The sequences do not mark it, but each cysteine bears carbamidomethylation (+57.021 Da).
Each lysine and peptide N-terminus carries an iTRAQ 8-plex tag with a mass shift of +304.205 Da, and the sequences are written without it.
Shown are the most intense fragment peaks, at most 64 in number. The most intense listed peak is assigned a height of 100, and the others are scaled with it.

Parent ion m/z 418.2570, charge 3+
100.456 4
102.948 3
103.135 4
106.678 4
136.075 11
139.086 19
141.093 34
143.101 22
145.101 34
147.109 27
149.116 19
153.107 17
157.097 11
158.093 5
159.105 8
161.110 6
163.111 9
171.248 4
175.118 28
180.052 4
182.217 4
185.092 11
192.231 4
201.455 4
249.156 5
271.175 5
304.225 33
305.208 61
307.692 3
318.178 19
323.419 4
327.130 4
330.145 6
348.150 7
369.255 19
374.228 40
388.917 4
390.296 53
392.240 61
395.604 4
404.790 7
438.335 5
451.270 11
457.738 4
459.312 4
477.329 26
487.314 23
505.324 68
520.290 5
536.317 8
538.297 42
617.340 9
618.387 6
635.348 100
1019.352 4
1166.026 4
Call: SLIPSYIR - 99%
Molecular formula: C51[13C]7H97N14[15N]O15 | Mass error: -0.2 ppm | Share of listed intensity explained: 46% | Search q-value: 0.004 | Protein: Uncharacterized protein (PTTT1_LOCUS41181, A0A8J9SFN4) | Residues: 97-104 | Organism: Phaeodactylum tricornutum | Measured neutral mass: 1251.749 Da | Order taken from the database: Y6-I7
Labelled peaks:
100.456 4 n/a
102.948 3 n/a
103.135 4 n/a
106.678 4 n/a
136.075 11 Y immonium
139.086 19 n/a
141.093 34 n/a
143.101 22 n/a
145.101 34 n/a
147.109 27 n/a
149.116 19 n/a
153.107 17 n/a
157.097 11 internal-PS-CO
158.093 5 y(1)-NH3
159.105 8 n/a
161.110 6 n/a
163.111 9 n/a
171.248 4 n/a
175.118 28 y(1)
180.052 4 n/a
182.217 4 n/a
185.092 11 internal-PS
192.231 4 n/a
201.455 4 n/a
249.156 5 n/a
271.175 5 y(2)-NH3
304.225 33 n/a
305.208 61 n/a
307.692 3 n/a
318.178 19 y(5)++
323.419 4 n/a
327.130 4 n/a
330.145 6 n/a
348.150 7 n/a
369.255 19 n/a
374.228 40 n/a
388.917 4 n/a
390.296 53 n/a
392.240 61 b(1)
395.604 4 n/a
404.790 7 n/a
438.335 5 n/a
451.270 11 y(3)
457.738 4 n/a
459.312 4 n/a
477.329 26 a(2)
487.314 23 b(2)-H2O
505.324 68 b(2)
520.290 5 y(4)-H2O
536.317 8 n/a
538.297 42 y(4)
617.340 9 y(5)-H2O
618.387 6 n/a
635.348 100 y(5)
1019.352 4 n/a
1166.026 4 n/a

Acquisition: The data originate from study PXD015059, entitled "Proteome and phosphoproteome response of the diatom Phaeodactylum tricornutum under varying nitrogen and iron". The sample derives from Phaeodactylum tricornutum. The diatom Phaeodactylum tricornutum was grown under varying iron levels over a diel cycle, or under short-term nitrogen changes with different nitrogen sources. The proteome and phosphoproteome were profiled with iTRAQ labelling to find phosphorylation changes tied to nutrient status. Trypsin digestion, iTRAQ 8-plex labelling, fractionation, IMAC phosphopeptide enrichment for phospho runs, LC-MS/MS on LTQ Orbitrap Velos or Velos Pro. Sample conditions: material: cells. The protease here was trypsin. The instrument used was LTQ Orbitrap Velos.